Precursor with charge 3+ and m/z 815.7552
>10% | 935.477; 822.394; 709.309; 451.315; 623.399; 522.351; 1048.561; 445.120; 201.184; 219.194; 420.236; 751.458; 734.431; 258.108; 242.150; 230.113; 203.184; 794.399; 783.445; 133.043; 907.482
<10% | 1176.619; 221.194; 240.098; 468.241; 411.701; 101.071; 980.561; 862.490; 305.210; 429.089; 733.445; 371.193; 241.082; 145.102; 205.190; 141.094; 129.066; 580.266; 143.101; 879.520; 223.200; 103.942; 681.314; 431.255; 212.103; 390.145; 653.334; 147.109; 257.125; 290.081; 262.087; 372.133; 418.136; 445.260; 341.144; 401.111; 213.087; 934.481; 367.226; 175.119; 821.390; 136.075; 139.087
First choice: [iTRAQ8plex]-DC[Carbamidomethyl]ELLLQEC[Carbamidomethyl]TQQTAK[iTRAQ8plex], 99%
Modified residues: an iTRAQ 8-plex tag on the N-terminus, carbamidomethylation on C2, carbamidomethylation on C9 and an iTRAQ 8-plex tag on K15
Formula: C88[13C]14H173N27[15N]2O35S2
Theoretical neutral mass: 2444.2501 Da
Intensity explained: 75%
Order not shown by the fragments: E8-C9
Peak labels: 101.071 (imm. Q), 133.043 (imm. C(cam)), 212.103 (int(TQ-H2O)), 230.113 (int(TQ)), 240.098 (int(QE-H2O)), 242.150 (int(LQ)), 257.125 (int(QQ)), 258.108 (int(QE)), 262.087 (int(C[Carbamidomethyl]T)), 290.081 (int(C[Carbamidomethyl]E)), 305.210 (tag ion), 367.226 (y4-H2O²⁺), 371.193 (int(LQE)), 372.133 (int(C[Carbamidomethyl]TQ-H2O)), 390.145 (int(C[Carbamidomethyl]TQ)), 418.136 (int(QEC[Carbamidomethyl])), 420.236 (b1), 431.255 (y5-H2O²⁺), 451.315 (y1), 522.351 (y2), 580.266 (b2), 623.399 (y3), 681.314 (a3), 709.309 (b3), 733.445 (y4-H2O), 734.431 (y4-NH3), 751.458 (y4), 794.399 (a4), 822.394 (b4), 862.490 (y5-NH3), 879.520 (y5), 907.482 (a5), 935.477 (b5), 980.561 (y6), 1048.561 (b6), 1176.619 (b7)

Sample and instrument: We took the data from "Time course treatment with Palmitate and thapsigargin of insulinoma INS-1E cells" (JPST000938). Source species: Rattus rattus. The digestion used trypsin. Data were collected with HCD fragmentation on LTQ Orbitrap Velos.